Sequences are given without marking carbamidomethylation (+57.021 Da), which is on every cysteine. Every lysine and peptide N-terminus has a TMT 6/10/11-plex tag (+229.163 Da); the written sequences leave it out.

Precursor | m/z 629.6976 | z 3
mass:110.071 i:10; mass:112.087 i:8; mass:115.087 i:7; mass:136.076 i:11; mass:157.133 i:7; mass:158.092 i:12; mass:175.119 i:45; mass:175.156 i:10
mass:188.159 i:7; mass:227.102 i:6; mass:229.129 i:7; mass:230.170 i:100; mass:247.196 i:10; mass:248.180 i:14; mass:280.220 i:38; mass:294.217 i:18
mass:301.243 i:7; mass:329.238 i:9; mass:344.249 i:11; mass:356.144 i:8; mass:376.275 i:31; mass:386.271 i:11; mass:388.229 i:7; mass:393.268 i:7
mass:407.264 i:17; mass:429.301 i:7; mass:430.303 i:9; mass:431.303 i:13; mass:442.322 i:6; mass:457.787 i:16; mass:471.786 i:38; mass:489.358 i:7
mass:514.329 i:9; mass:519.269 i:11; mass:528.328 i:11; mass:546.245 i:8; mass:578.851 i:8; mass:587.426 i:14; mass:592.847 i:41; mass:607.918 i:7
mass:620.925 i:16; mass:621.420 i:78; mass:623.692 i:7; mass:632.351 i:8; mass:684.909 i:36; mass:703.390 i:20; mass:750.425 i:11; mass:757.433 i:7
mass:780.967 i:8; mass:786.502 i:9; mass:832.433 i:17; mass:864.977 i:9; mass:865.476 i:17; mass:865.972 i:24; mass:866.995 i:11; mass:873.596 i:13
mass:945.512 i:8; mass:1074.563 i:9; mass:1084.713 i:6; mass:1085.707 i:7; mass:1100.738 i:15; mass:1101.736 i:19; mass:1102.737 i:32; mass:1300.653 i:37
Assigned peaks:
175.119  y1
388.229  y4
519.269  y5
632.351  y6
703.390  y7
832.433  y8
945.512  y9
1074.563  y10
1300.653  y12
587.426  b1
294.217  b1++
407.264  b3++
471.786  b4++
528.328  b5++
592.847  b6++
684.909  b8++
750.425  b9++
158.092  y1-NH3
229.129  y2-NH3
623.692  prec-H2O+++
356.144  internal-PEE
112.087  Imm-R-NH3
230.170  whole tag
Call: KPEEIEALMAAAR
Estimated probability: 99%
Theoretical neutral mass: 1886.0701 Da
Mass error: +0.5 ppm
Backbone bonds with an ion: 9 of 12
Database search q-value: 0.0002
Observed mass: 1886.071 Da

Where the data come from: Proteolysis was carried out with trypsin.